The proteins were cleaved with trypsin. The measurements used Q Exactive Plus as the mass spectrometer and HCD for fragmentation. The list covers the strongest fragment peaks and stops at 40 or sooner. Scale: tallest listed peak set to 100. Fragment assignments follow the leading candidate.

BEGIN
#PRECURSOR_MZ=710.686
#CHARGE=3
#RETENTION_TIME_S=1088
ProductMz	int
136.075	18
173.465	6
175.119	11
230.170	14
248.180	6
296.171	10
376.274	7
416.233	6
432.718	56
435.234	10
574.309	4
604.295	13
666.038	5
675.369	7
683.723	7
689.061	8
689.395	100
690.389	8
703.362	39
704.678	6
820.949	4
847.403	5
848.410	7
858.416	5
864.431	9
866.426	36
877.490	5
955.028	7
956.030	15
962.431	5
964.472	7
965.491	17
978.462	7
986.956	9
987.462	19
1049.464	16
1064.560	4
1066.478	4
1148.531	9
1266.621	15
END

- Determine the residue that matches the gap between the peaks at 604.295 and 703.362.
  The gap amounts to 99.067; the matching residue is valine (V) at residue mass 99.068.

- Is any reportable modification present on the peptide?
  Yes. To be listed: a TMT 6/10/11-plex tag on the N-terminus.

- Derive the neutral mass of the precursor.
  First m/z − 1.00728, then × 3: 2129.036 Da.

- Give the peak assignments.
  175.12: y1+ +R, 435.23: y3+ +PY, 296.17: y4++ +R, 864.43: y7+ +GSE, 432.72: y7++, 416.23: b2+ +[+229.1629]-GE, 604.30: b4+ +MG, 703.36: b5+ +V, 866.43: b6+ +Y, 965.49: b7+ +V, 1064.56: b8+ +V, 1266.62: b10+ +SD, 848.41: b14++, 978.46: b16++ +PY, 574.31: y4-NH3+, 847.40: y7-NH3+, 962.43: y8-NH3+, 1049.46: y9-NH3+, 1148.53: y10-NH3+, 675.37: a5+, 704.68: precursor-H2O+++, 136.08: Imm-Y, 230.17: whole tag

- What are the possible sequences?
  [+229.1629]-GEMGVYVVSDGSERPYR
Confidence: 0.99

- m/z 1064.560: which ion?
  The ion observed at m/z 1064.560 is b8+. It represents the first 8 residues (GEMGVYVV), charge 1+.

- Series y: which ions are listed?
  y1, y3, y4 and y7.

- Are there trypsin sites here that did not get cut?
  None present.

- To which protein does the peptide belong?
  NADH-ubiquinone oxidoreductase 49 kDa subunit-like protein (CTHT_0057080, G0SCG0, Chaetomium thermophilum), residues 448 to 464.